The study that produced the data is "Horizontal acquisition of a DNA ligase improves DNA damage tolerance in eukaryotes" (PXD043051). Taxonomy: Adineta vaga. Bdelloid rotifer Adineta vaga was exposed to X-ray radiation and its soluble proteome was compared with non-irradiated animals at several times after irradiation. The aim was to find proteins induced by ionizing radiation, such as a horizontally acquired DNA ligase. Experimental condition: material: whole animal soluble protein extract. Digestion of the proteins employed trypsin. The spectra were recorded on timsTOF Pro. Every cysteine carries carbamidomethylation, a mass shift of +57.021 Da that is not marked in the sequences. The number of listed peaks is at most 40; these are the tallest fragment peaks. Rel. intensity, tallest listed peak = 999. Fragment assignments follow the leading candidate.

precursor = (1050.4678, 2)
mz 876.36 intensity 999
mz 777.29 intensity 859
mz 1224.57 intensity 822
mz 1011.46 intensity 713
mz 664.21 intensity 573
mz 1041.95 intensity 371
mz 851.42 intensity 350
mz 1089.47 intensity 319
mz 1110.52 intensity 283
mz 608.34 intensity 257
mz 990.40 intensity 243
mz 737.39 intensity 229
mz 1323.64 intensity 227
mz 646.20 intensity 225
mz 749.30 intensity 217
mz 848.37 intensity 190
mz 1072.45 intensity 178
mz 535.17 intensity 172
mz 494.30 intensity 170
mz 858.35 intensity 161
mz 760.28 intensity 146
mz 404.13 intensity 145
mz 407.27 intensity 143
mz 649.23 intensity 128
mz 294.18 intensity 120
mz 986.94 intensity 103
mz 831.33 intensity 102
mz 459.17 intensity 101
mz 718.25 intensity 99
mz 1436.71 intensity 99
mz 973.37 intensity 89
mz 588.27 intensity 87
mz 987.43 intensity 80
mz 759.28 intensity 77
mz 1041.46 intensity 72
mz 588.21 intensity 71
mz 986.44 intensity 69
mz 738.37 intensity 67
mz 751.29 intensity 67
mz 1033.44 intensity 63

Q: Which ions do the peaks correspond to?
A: [(294.18, "y_2 +FK"), (407.27, "y_3 +L"), (494.30, "y_4 +S"), (608.34, "y_5 +N"), (737.39, "y_6 +E"), (851.42, "y_7 +N"), (1011.46, "y_8 +C"), (1110.52, "y_9 +V"), (1224.57, "y_10 +N"), (876.36, "b_8"), (990.40, "b_9 +N"), (1089.47, "b_10 +V"), (858.35, "b_8-18"), (973.37, "b_9-17"), (1072.45, "b_10-17"), (848.37, "a_8"), (1041.46, "precursor-18(2+)"), (1041.95, "precursor-17(2+)"), (404.13, "int. CNE")]

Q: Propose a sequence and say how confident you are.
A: GGCDMELINVCNENSLFK
Match confidence: 99%

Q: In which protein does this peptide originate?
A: Clathrin heavy chain (EDS130_LOCUS14754, A0A814GMG4, Adineta ricciae), residues 924 to 941; the same sequence is also encoded elsewhere (other genes: 7).

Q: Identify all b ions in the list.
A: b8, b9 and b10.